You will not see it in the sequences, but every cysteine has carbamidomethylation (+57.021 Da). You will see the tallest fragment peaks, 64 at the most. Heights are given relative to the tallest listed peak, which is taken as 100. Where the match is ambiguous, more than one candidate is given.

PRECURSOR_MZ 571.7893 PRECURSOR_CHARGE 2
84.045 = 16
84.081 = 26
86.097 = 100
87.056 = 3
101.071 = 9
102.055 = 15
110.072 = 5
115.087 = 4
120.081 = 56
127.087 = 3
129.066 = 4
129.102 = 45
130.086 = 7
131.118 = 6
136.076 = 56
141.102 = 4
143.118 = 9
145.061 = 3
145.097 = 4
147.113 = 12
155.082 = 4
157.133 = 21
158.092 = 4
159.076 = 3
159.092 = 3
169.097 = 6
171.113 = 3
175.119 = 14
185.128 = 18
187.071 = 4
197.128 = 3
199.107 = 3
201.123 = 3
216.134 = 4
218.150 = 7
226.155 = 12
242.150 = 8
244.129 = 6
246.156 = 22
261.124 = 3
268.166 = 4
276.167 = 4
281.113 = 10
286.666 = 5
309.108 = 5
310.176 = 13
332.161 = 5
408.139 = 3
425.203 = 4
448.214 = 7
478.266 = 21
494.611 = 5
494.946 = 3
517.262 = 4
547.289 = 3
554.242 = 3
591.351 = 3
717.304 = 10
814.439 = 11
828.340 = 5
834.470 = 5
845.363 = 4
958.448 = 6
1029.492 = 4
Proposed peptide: LALQYEDYK
Assignment confidence: very strong
Theoretical neutral mass: 1141.5655 Da
Error: -1.3 ppm
Backbone bonds with an ion: 8 of 8
From protein: Uncharacterized protein (PTTT1_LOCUS30534, A0A8J9SBZ2)
Neutral mass: 1141.564 Da
Order not shown by the fragments: none
Fragment assignments: immonium L/I = 86.10 | immonium Y = 136.08 | y1-H2O+ = 129.10 | immonium K-NH3 = 84.08 | a2+ = 157.13 | b2+ = 185.13 | immonium E-H2O = 84.05 | immonium E = 102.06 | y2+ = 310.18 | y1+ = 147.11 | y5+ = 717.30 | immonium Q = 101.07 | y1-NH3+ = 130.09 | y7+ = 958.45 | y6-NH3+ = 828.34 | y8+ = 1029.49 | y3+ = 425.20 | y6+ = 845.36 | y4+ = 554.24 | int YED = 408.14

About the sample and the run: Biological source: Phaeodactylum tricornutum. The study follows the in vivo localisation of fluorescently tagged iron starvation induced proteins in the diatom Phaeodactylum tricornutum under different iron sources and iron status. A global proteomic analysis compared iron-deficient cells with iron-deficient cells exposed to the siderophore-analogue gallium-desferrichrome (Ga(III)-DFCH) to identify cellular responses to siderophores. Recorded for this sample: material: cells. The proteins underwent trypsin digestion. Measurements were performed with Q Exactive Plus as the instrument.